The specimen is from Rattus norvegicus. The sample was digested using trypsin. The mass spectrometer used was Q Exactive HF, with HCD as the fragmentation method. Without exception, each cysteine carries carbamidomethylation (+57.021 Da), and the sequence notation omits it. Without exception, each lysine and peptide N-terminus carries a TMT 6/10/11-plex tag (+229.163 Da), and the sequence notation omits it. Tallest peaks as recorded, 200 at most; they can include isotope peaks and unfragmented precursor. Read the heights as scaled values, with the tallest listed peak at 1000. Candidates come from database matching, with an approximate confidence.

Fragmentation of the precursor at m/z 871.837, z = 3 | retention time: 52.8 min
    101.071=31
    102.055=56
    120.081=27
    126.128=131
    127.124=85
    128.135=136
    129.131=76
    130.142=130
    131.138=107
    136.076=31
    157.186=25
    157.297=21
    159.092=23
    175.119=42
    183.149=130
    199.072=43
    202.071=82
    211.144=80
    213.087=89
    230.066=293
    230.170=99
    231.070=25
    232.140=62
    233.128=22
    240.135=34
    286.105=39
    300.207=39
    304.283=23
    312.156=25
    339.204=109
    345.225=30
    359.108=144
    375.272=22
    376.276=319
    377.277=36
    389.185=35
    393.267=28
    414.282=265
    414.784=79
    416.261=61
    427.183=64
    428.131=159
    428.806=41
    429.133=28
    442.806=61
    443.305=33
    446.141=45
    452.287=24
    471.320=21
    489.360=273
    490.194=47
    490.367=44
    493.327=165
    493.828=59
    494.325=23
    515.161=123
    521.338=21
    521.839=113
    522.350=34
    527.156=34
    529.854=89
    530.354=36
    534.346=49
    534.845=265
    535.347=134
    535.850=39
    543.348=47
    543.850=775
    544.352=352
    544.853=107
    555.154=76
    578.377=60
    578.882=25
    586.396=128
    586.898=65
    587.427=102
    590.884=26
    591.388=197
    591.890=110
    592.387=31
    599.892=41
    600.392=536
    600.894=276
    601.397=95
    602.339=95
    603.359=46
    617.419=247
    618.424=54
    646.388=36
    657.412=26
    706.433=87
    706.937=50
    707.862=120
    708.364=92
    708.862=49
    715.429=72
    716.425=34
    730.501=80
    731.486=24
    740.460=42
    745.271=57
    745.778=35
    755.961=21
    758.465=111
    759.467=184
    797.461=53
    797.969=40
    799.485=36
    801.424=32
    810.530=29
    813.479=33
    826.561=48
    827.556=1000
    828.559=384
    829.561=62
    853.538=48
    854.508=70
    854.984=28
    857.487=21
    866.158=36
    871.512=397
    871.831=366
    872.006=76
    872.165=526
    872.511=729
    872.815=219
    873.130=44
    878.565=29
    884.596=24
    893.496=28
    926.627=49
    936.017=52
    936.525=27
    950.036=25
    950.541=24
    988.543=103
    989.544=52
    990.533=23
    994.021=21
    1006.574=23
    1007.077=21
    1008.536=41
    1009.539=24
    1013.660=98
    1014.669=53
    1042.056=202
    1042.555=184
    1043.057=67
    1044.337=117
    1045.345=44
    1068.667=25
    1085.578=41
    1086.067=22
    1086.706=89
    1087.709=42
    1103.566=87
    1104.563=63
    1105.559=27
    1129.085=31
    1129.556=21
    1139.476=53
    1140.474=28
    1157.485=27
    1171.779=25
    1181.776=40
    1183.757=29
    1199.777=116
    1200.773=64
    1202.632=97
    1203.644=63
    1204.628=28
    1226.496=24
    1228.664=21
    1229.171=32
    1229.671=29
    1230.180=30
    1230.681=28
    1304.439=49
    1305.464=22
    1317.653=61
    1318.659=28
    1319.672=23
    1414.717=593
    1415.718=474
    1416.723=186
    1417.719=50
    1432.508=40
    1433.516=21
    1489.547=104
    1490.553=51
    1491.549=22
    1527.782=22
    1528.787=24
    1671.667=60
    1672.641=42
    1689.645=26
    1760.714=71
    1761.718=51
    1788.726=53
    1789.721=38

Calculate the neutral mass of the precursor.
2612.489 Da; that is (m/z − 1.00728) times 3.

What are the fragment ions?
ion	m/z
y(1)	175.119
y(2)	232.140
y(3)	345.225
y(4)	416.261
y(5)	602.339
y(6)	715.429
y(8)	988.543
y(9)	1103.566
y(10)	1202.632
y(11)	1317.653
y(12)	1414.717
y(12)++	707.862
b(1)	587.427
b(3)++	393.267
b(4)	884.596
b(4)++	442.806
b(5)++	493.327
b(6)++	543.850
b(7)	1199.777
b(7)++	600.392
b(9)++	706.433
b(10)++	755.961
b(11)++	813.479
b(12)++	893.496
b(13)++	950.036
b(14)++	1006.574
b(6)-H2O++	534.845
b(7)-H2O	1181.776
b(7)-H2O++	591.388
a(7)	1171.779
prec-NH3+++	866.158
prec+++	871.831
int PDV	312.156
int PDVD	427.183
Imm-W	159.092
intact tag	230.170
reporter	126.128
reporter	127.124
reporter	128.135
reporter	129.131
reporter	130.142
reporter	131.138
b(4)++ isotope	443.305
b(5)++ isotope	493.828
b(5)++ 2nd isotope	494.325
b(6)-H2O++ isotope	535.347
b(6)-H2O++ 2nd isotope	535.850
b(6)++ isotope	544.352
b(6)++ 2nd isotope	544.853
b(7)-H2O++ isotope	591.890
b(7)-H2O++ 2nd isotope	592.387
b(7)++ isotope	600.894
b(7)++ 2nd isotope	601.397
b(9)++ isotope	706.937
y(12)++ isotope	708.364
y(12)++ 2nd isotope	708.862
prec+++ isotope	872.165
b(13)++ isotope	950.541
y(8) isotope	989.544
b(14)++ isotope	1007.077
y(9) isotope	1104.563
y(9) 2nd isotope	1105.559
b(7) isotope	1200.773
y(10) isotope	1203.644
y(11) isotope	1318.659
y(11) 2nd isotope	1319.672
y(12) isotope	1415.718
y(12) 2nd isotope	1416.723
y(12) 3rd isotope	1417.719

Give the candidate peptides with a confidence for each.
KPTVTTIPDVDCLLWAIGR
Posterior probability: 99%
Not ruled out: none close

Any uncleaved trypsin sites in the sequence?
No, none.